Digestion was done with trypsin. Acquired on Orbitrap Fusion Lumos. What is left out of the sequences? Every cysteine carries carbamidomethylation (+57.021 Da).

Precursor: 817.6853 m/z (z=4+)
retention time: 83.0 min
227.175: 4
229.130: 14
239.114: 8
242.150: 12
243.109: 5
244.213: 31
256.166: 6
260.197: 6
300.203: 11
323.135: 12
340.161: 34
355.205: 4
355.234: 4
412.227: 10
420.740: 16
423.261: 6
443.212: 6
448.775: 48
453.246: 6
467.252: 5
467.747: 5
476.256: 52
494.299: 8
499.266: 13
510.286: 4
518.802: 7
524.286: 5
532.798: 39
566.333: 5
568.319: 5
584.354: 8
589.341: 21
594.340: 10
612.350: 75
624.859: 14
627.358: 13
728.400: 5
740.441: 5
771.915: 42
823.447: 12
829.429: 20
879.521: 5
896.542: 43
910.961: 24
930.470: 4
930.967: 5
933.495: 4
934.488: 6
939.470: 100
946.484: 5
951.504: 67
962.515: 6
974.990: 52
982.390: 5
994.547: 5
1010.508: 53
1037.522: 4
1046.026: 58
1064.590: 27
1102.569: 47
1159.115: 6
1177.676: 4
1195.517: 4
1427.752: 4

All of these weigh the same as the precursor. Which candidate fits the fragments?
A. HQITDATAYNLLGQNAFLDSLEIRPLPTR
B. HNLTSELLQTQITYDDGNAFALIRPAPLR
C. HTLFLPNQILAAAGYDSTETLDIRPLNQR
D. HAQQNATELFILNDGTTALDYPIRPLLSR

Answer: C
b and y ions that find a matching peak: 0 for A, 0 for B, 26 for C and 2 for D.

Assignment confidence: 99%
Interpreted peaks: {"939.470": "y16(2+)", "612.350": "b5", "951.504": "b8", "1046.026": "y19(2+)", "1010.508": "y18(2+)", "476.256": "b8(2+)", "974.990": "y17(2+)", "448.775": "y7(2+)", "1102.569": "y20(2+)", "896.542": "y7", "771.915": "y13(2+)", "532.798": "b9(2+)", "340.161": "PNQ internal", "1064.590": "b9", "910.961": "y15(2+)", "589.341": "b10(2+)", "829.429": "y14(2+)", "624.859": "b11(2+)", "627.358": "y5", "499.266": "b4", "242.150": "QI internal", "823.447": "b7", "412.227": "b7(2+)", "594.340": "b5-18", "239.114": "b2", "584.354": "a5", "1159.115": "y21(2+)", "453.246": "LPNQ internal", "256.166": "LAA internal", "524.286": "b9-17(2+)", "467.252": "b8-18(2+)", "994.547": "y8-17", "930.967": "y16-18(2+)+i", "879.521": "y7-17", "728.400": "y12(2+)", "243.109": "NQ internal", "566.333": "PNQIL internal", "467.747": "b8-17(2+)", "355.205": "b6(2+)", "933.495": "b8-18", "1037.522": "y19-17(2+)", "227.175": "IL internal", "930.470": "y16-18(2+)", "1177.676": "b10", "355.234": "QIL internal"}